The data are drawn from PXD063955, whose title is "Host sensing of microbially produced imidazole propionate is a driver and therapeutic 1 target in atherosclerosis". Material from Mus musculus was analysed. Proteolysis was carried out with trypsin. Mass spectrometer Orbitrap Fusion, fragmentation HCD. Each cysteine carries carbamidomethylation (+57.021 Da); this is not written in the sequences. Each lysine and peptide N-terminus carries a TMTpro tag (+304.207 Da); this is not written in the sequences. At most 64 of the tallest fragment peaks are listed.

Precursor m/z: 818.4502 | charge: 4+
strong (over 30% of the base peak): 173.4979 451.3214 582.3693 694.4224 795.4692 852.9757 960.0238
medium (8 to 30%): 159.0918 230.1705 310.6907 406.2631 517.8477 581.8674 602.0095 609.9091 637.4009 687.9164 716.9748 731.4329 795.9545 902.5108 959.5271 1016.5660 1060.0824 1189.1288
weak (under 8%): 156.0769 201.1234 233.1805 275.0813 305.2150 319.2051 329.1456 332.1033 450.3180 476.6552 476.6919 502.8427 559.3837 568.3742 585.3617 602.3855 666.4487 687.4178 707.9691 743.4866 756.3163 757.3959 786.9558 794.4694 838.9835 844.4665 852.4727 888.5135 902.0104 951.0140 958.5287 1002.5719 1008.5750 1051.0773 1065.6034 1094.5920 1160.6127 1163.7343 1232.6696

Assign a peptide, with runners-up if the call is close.
TPVKEPNSENVDISSGGGVTGWK, almost certain, 99%

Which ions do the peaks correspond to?
451.32	y1 +K
637.40	y2 +W
319.21	y2^2
694.42	y3 +G
795.47	y4 +T
1008.58	y7 +GGV
1065.60	y8 +G
406.26	b1 +T
602.39	b3 +PV
517.85	b4^2 +K
1163.73	b5 +E
582.37	b5^2
687.92	b7^2 +PN
731.43	b8^2 +S
795.95	b9^2 +E
852.98	b10^2 +N
902.51	b11^2 +V
960.02	b12^2 +D
1016.57	b13^2 +I
1060.08	b14^2 +S
1160.61	b17^2 +SGG
1189.13	b18^2 +G
310.69	y2-NH3^2
786.96	b9-H2O^2
844.47	b10-NH3^2
951.01	b12-H2O^2
1051.08	b14-H2O^2
1094.59	b15-H2O^2
201.12	internal-IS
329.15	internal-NVD
159.09	immonium W
305.22	intact tag

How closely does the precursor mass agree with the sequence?
The calculated value is m/z 818.4501, and the resulting error is +0.1 ppm.